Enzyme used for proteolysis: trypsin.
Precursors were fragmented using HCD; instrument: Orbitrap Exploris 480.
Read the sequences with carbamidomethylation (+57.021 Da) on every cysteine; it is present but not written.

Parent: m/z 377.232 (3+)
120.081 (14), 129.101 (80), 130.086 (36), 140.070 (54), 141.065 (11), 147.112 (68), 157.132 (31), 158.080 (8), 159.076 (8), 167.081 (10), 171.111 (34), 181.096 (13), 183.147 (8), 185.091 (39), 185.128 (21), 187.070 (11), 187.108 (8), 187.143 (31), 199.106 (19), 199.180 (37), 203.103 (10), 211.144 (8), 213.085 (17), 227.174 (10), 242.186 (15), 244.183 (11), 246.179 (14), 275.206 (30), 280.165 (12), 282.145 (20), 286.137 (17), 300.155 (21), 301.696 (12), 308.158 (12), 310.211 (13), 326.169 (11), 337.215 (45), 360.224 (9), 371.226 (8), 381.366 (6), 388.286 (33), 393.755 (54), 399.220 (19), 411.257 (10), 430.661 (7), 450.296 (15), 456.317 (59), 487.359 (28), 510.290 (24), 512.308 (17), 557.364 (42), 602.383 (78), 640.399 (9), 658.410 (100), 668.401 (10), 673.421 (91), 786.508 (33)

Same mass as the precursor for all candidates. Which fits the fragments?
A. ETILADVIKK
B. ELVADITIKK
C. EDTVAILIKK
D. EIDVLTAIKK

A = ETILADVIKK. Matches (b and y ions) = 12 for A, 3 for B, 3 for C and 3 for D.

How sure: 99%
Peak identities: 129.101 y1-H2O+ | 130.086 y1-NH3+ | 147.112 y1+ | 157.132 int. LA-CO | 159.076 int. AD-CO | 185.128 int. LA | 187.070 int. AD | 199.180 int. IL-CO | 203.103 a2+ | 213.085 b2-H2O+ | 227.174 int. IL | 242.186 int. IK | 244.183 y4++ | 275.206 y2+ | 286.137 int. ADV | 300.155 int. LAD | 301.696 y5++ | 326.169 b3-H2O+ | 337.215 y6++ | 371.226 parent-H2O+++ | 388.286 y3+ | 393.755 y7++ | 399.220 int. LADV | 450.296 y8++ | 487.359 y4+ | 510.290 b5-H2O+ | 602.383 y5+ | 673.421 y6+ | 786.508 y7+